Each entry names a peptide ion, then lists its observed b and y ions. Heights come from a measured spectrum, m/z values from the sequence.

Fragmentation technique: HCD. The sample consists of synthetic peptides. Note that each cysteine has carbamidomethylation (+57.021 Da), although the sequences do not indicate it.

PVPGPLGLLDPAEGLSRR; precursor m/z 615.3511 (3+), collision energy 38
175.119 12 "y_1"
197.128 14 "b_2"
294.181 1 "b_3"
294.682 3 "y_5++"
351.203 1 "b_4"
359.204 1 "y_6++"
394.722 1 "y_7++"
418.252 1 "y_3"
443.249 100 "y_8++"
500.762 3 "y_9++"
557.304 9 "y_10++"
588.358 6 "y_5"
613.846 6 "y_11++"
642.357 46 "y_12++"
698.899 19 "y_13++"
717.400 1 "y_6"
747.425 9 "y_14++"
775.936 22 "y_15++"
788.437 2 "y_7"
824.462 25 "y_16++"
885.490 30 "y_8"
1000.517 2 "y_9"
1283.707 1 "y_12"

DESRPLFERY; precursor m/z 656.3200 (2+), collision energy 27
182.081 9 "y_1"
245.077 9 "b_2"
338.182 11 "y_2"
412.719 5 "y_6++"
467.225 2 "y_3"
488.210 15 "b_4"
490.769 3 "y_7++"
534.285 100 "y_8++"
565.783 21 "b_9++"
598.807 83 "y_9++"
614.293 5 "y_4"
698.347 4 "b_6"
727.377 3 "y_5"
824.430 37 "y_6"
845.415 6 "b_7"
974.458 14 "b_8"

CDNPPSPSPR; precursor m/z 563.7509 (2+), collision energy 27
175.119 1 "y_1"
272.172 4 "y_2"
276.065 32 "b_2"
320.674 5 "y_6++"
359.204 1 "y_3"
369.201 64 "y_7++"
390.108 46 "b_3"
426.222 8 "y_8++"
456.257 24 "y_4"
487.161 7 "b_4"
543.289 7 "y_5"
584.213 1 "b_5"
640.341 58 "y_6"
671.245 3 "b_6"
737.394 100 "y_7"
851.437 22 "y_8"
855.330 1 "b_8"
966.464 3 "y_9"

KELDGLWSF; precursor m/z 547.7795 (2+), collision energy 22
166.086 56 "y_1"
253.118 93 "y_2"
258.145 1 "b_2"
328.684 1 "b_6++"
371.229 5 "b_3"
421.724 9 "b_7++"
439.198 20 "y_3"
465.240 13 "b_8++"
486.256 7 "b_4"
543.277 2 "b_5"
609.303 2 "y_5"
656.361 43 "b_6"
724.330 2 "y_6"
837.414 2 "y_7"
842.441 100 "b_7"
929.473 65 "b_8"

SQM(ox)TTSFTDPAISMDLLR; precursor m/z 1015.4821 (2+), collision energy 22
175.119 14 "y_1"
216.098 15 "b_2"
363.133 18 "b_3"
565.229 29 "b_5"
734.387 100 "y_6"
799.329 21 "b_7"
847.471 9 "y_7"
900.377 16 "b_8"
907.937 43 "y_16++"
1130.587 55 "y_10"
1231.635 77 "y_11"
1296.578 50 "b_12"
1378.703 56 "y_12"
1465.736 61 "y_13"
1566.783 13 "y_14"
1667.831 28 "y_15"

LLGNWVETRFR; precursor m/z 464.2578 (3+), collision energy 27
175.119 1 "y_1"
227.175 4 "b_2"
284.197 1 "b_3"
290.172 1 "y_4++"
322.187 1 "y_2"
354.693 1 "y_5++"
398.240 1 "b_4"
404.227 1 "y_6++"
497.267 3 "y_7++"
554.288 3 "y_8++"
579.336 1 "y_4"
582.799 100 "y_9++"
584.319 1 "b_5"
639.341 30 "y_10++"
708.379 1 "y_5"
807.447 1 "y_6"
993.526 1 "y_7"

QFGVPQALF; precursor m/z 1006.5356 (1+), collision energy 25
276.134 2 "b_2"
333.156 3 "b_3"
432.224 8 "b_4"
529.277 2 "b_5"
575.319 100 "y_5"
657.336 4 "b_6"
674.387 2 "y_6"
728.373 9 "b_7"
841.457 15 "b_8"

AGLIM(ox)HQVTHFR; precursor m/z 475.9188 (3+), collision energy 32
129.066 17 "b_2"
175.119 24 "y_1"
230.127 10 "y_3++"
242.150 27 "b_3"
280.651 5 "y_4++"
320.168 2 "b_6++"
322.187 26 "y_2"
355.234 2 "b_4"
394.214 5 "y_6++"
459.246 39 "y_3"
462.744 100 "y_7++"
536.261 67 "y_8++"
552.785 4 "b_10++"
560.294 72 "y_4"
592.803 48 "y_9++"
639.328 5 "b_6"
649.345 15 "y_10++"
659.362 62 "y_5"
677.856 28 "y_11++"
767.387 3 "b_7"
787.421 78 "y_6"
924.480 51 "y_7"

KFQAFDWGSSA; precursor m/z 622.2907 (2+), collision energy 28
177.087 100 "y_2"
264.119 16 "y_3"
276.171 8 "b_2"
321.140 8 "y_4"
369.184 1 "b_6++"
404.229 18 "b_3"
462.224 6 "b_7++"
475.266 17 "b_4"
490.735 8 "b_8++"
507.220 11 "y_5"
534.251 6 "b_9++"
577.767 1 "b_10++"
622.247 4 "y_6"
622.335 45 "b_5"
737.362 33 "b_6"
769.315 2 "y_7"
840.352 2 "y_8"
923.441 22 "b_7"
968.411 1 "y_9"
980.462 29 "b_8"
1067.495 30 "b_9"
1154.526 1 "b_10"

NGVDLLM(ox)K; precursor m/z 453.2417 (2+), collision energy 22
147.113 8 "y_1"
172.072 29 "b_2"
271.140 38 "b_3"
294.148 11 "y_2"
318.175 1 "y_5++"
367.709 3 "y_6++"
386.167 3 "b_4"
396.220 3 "y_7++"
407.232 18 "y_3"
499.251 1 "b_5"
520.316 11 "y_4"
612.335 1 "b_6"
635.343 100 "y_5"
734.412 20 "y_6"
759.371 1 "b_7"
791.433 16 "y_7"

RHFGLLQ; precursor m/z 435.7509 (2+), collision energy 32
147.076 91 "y_1"
249.632 23 "b_4++"
260.160 23 "y_2"
294.167 10 "b_2"
306.174 10 "b_5++"
362.716 1 "b_6++"
441.236 5 "b_3"
498.257 51 "b_4"
577.334 1 "y_5"
611.341 100 "b_5"
724.425 27 "b_6"

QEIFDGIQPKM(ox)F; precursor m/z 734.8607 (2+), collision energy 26
166.086 8 "y_1"
258.108 30 "b_2"
313.122 17 "y_2"
371.193 20 "b_3"
441.217 6 "y_3"
538.269 100 "y_4"
549.768 4 "y_9++"
633.288 4 "b_5"
652.321 3 "b_11++"
666.328 18 "y_5"
690.309 5 "b_6"
779.412 3 "y_6"
803.393 6 "b_7"
836.433 25 "y_7"
931.452 9 "b_8"
951.460 23 "y_8"
1098.529 30 "y_9"
1156.600 3 "b_10"
1211.613 19 "y_10"